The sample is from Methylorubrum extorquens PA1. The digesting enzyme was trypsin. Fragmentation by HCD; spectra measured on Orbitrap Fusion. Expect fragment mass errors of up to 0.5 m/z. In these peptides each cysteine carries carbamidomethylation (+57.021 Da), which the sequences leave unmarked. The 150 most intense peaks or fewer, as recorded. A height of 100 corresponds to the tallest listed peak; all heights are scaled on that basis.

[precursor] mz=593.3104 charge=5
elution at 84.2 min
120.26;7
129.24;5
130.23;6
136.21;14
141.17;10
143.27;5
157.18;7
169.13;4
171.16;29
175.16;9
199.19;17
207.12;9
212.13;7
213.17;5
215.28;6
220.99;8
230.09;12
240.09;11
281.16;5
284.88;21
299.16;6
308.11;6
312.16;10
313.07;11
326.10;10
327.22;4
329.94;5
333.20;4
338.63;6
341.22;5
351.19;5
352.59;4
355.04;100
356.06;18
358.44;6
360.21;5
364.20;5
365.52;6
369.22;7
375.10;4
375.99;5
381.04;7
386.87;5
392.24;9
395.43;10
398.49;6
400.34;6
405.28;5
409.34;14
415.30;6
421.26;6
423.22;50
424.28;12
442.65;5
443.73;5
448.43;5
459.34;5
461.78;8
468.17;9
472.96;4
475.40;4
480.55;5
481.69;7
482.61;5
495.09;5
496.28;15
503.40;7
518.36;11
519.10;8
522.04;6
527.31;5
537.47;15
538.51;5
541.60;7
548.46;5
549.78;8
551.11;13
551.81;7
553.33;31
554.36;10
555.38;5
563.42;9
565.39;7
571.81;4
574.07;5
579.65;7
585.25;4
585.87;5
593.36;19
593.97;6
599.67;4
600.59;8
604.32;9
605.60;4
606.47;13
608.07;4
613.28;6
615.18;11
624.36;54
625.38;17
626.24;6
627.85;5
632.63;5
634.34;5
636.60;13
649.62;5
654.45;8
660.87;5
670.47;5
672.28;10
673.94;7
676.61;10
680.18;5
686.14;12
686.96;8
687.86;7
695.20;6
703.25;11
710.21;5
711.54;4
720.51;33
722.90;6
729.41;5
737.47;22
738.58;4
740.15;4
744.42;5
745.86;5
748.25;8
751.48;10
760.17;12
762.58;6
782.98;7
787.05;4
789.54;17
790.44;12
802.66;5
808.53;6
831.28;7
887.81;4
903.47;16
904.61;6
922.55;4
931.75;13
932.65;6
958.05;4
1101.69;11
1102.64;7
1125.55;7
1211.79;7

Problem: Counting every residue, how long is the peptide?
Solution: It contains 29 residues.

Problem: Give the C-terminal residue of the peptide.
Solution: Arginine, written R.

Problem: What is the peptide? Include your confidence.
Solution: VVNPADLAHALPPLDPAAYDNALAGSPHR 99%

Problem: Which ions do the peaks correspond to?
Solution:
Y immonium: 136.21
a(2): 171.16
y(1): 175.16
b(2): 199.19
y(2): 312.16
b(4)-H2O or y(3)-NH3: 392.24
y(3): 409.34
y(4): 496.28
y(15)(3+) or y(10)(2+): 519.10
y(5): 553.33
y(5) iso1: 554.36
y(6): 624.36
y(6) iso1: 625.38
y(12)(2+): 636.60
y(14)(2+): 720.51
y(7): 737.47
y(7) iso1: 738.58
y(8): 808.53
y(18)(2+): 931.75
b(11): 1101.69
b(11) iso1: 1102.64